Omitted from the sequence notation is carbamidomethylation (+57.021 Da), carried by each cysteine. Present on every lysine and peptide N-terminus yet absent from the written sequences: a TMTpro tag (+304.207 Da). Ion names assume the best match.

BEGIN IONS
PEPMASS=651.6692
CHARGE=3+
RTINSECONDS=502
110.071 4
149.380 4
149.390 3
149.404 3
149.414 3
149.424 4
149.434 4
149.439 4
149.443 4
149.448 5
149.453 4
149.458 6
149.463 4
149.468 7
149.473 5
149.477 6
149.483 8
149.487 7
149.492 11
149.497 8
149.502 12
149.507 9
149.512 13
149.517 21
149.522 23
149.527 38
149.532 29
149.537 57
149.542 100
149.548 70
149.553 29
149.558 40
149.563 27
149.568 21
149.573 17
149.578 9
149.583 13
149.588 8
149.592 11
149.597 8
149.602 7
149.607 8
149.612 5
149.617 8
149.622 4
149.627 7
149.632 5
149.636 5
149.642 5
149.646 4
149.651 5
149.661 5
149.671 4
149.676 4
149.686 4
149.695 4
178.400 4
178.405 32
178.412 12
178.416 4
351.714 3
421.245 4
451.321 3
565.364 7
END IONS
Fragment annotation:
451.32 → y1 +K
565.36 → y2 +N
351.71 → y3^2 +H
110.07 → imm H
Best candidate: QASDTGSNDAHNK (0.90)
Monoisotopic mass: 1951.9845 Da; Error: +0.7 ppm; Cleavages seen: 3 of 12; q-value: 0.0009; Taxon: Homo sapiens; Measured neutral mass: 1951.986 Da

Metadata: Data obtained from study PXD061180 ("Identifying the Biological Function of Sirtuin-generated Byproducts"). Sample species: Homo sapiens. Sample conditions: strain: HCT116; material: cell lysate; extract: soluble fraction after 48-58 °C heat gradient; multiplexed treatments: water control, O-acetyl-ADP-ribose, ADP-ribose, nicotinamide, NAD, AMP (1 mM each). The enzyme used for digestion was trypsin. Measured on Orbitrap Fusion Lumos (HCD).